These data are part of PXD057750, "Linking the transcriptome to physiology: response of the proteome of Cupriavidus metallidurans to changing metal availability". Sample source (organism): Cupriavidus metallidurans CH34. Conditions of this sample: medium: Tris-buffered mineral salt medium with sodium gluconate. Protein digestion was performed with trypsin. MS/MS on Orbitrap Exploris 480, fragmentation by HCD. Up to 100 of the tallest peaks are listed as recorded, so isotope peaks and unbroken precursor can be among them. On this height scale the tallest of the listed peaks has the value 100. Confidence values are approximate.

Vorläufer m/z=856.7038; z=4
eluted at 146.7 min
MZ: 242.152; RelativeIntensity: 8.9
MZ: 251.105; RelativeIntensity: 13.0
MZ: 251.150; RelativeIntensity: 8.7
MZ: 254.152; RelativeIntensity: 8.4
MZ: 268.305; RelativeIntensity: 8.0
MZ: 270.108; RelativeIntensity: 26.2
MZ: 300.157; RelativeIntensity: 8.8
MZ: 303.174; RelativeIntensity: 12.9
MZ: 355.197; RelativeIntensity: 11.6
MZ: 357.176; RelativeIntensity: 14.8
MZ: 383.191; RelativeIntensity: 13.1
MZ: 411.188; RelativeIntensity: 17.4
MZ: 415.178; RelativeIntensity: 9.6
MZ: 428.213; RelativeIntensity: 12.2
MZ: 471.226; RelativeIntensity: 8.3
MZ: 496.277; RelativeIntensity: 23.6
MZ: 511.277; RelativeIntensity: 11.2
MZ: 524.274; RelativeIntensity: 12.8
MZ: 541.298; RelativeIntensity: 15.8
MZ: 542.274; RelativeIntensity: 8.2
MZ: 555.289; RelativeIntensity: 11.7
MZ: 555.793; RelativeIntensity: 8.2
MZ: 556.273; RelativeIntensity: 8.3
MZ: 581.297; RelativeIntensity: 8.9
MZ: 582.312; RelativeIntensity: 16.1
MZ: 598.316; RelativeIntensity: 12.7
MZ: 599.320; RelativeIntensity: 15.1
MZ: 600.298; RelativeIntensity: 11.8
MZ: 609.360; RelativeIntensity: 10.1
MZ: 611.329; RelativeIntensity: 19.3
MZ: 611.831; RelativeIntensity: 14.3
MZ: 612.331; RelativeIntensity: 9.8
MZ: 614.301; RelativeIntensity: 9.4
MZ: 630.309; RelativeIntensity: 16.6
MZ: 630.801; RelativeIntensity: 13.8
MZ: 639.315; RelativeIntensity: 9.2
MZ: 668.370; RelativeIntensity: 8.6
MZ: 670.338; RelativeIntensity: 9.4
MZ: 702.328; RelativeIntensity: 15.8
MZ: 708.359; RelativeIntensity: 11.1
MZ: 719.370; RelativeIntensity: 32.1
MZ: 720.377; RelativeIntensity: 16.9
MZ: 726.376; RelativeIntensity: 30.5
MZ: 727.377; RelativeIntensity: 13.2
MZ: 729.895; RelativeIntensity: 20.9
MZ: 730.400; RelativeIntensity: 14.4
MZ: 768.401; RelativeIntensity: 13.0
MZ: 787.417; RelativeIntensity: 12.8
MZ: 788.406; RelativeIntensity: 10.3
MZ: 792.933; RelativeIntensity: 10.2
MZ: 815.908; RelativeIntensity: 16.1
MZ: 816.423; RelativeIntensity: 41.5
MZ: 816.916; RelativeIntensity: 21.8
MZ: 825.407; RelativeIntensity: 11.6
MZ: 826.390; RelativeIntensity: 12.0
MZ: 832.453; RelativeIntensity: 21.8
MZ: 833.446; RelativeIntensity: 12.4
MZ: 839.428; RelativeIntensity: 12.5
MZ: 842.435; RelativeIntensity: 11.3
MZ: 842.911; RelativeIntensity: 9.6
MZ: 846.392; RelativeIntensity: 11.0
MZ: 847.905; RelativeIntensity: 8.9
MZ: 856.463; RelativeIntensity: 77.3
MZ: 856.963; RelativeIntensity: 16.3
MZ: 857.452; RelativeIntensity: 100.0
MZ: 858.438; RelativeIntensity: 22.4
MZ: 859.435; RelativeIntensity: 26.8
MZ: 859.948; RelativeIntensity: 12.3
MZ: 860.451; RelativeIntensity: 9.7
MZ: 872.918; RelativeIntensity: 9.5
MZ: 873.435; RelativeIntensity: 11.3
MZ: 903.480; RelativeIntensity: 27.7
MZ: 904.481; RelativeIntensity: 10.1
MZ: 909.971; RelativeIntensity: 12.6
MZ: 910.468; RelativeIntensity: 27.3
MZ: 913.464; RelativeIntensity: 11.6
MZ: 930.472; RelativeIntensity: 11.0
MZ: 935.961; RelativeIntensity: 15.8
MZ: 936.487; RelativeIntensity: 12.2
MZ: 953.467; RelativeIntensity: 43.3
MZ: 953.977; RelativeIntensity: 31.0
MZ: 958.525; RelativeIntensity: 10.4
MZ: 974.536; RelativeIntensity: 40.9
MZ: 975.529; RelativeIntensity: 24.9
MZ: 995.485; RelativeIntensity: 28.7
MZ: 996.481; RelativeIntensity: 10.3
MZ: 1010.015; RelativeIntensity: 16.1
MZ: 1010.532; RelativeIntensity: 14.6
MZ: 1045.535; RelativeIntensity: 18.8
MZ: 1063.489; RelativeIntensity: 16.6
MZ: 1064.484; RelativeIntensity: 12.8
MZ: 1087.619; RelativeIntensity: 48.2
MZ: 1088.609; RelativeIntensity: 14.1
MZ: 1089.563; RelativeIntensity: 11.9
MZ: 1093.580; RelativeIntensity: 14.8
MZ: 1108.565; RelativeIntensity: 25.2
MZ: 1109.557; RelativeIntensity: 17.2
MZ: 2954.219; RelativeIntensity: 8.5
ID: QVEALGQPGDILLALSTSGN(deam)SANVIAAIHAAHQR - 95%
Formula: C147H243N45O49
Monoisotopic mass: 3422.7906 Da
Error: -1.3 ppm
Matched intensity: 47%
Cleavages seen: 23 of 33
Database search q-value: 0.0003
Protein match: Phosphoheptose isomerase (yraO, Q1LHS5)
Location: 103-136
Species: Cupriavidus metallidurans
Neutral mass: 3422.786 Da
Assigned peaks: y2+ at 303.174; y4+ at 511.277; y5+ at 582.312; y6+ at 719.370; y7+ at 832.453; y8+ at 903.480; y9+ at 974.536; y10+ at 1087.619; y14++ at 729.895; y15++ at 787.417; y16++ at 815.908; y17++ at 859.435; y18++ at 909.971; y19++ at 953.467; y20++ at 1010.015; y21++ at 1045.535; b3+ at 357.176; b4+ at 428.213; b5+ at 541.298; b6+ at 598.316; b7+ at 726.376; b10+ at 995.485; b11+ at 1108.565; y6-NH3+ at 702.328; y22-NH3++ at 1093.580; b4-NH3+ at 411.188; b5-NH3+ at 524.274; b6-NH3+ at 581.297; b7-H2O+ at 708.359; internal IH at 251.150; internal PGD at 270.108; internal VEA at 300.157; internal PGDI at 383.191; internal PGDIL at 496.277; internal PGDILL at 609.360; y6+ 13C at 720.377; b7+ 13C at 727.377; y14++ 13C at 730.400; y8+ 13C at 904.481; y18++ 13C at 910.468; b10+ 13C at 996.481